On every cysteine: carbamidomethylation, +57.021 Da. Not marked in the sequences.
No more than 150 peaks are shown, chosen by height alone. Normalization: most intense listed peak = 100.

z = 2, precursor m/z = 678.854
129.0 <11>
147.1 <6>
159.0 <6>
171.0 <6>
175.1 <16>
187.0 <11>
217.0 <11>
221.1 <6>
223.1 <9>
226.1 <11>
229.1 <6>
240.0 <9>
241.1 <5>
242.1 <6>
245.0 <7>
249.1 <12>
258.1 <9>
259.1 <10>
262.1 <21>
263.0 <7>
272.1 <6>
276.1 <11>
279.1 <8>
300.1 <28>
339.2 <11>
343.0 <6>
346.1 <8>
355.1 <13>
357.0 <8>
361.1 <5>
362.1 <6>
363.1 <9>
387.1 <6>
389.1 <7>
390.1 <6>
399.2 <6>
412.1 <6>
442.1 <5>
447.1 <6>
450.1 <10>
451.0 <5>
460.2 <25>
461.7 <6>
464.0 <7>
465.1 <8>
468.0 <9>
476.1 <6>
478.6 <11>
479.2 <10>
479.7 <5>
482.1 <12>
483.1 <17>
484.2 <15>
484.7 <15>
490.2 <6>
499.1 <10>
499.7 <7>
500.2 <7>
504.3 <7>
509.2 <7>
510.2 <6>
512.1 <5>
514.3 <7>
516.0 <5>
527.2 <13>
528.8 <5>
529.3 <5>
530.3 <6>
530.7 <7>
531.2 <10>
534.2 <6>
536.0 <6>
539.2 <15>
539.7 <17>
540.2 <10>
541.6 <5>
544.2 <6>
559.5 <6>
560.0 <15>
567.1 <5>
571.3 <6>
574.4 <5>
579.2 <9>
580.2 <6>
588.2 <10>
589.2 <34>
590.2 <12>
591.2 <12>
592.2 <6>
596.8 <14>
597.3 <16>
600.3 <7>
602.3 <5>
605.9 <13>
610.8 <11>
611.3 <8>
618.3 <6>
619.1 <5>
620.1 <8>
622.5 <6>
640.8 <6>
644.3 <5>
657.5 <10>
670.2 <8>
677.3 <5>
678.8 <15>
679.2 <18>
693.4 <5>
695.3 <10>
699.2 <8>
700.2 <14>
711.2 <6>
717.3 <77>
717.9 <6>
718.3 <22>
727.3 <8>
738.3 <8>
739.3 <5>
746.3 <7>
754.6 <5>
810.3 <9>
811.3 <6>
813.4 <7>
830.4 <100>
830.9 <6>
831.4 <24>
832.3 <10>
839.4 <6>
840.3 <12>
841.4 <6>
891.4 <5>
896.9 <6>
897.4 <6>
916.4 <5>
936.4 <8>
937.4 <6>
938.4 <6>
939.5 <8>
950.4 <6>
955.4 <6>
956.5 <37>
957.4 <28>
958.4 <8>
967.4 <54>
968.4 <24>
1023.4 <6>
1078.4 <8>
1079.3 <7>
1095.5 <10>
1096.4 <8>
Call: FNQHLQEALTR (prob. 0.99)
Modifications: none; Chemical formula: C59H93N19O18; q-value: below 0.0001; Protein match: TPR repeat (Tery_1499, Q115N9); Taxon: Trichodesmium erythraeum; Order not shown by the fragments: F1-N2
Peak assignments: 175.1 [y1]; 245.0 [b2-17]; 258.1 [y2-18]; 259.1 [y2-17]; 262.1 [b2]; 276.1 [y2]; 362.1 [a3]; 389.1 [y3]; 460.2 [y4]; 499.1 [a4]; 509.2 [b4-18]; 527.2 [b4]; 571.3 [y5-18]; 589.2 [y5]; 590.2 [y5 isotope]; 717.3 [y6]; 830.4 [y7]; 897.4 [b7]; 967.4 [y8]; 1095.5 [y9]; 1096.4 [y9 isotope]

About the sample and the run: The origin of the sample is Trichodesmium erythraeum IMS101. Conditions of this sample: strain: IMS101. Digestion was done with trypsin. Source instrument: Orbitrap Fusion. Fragments were measured at unit resolution, so match them within 0.5 m/z.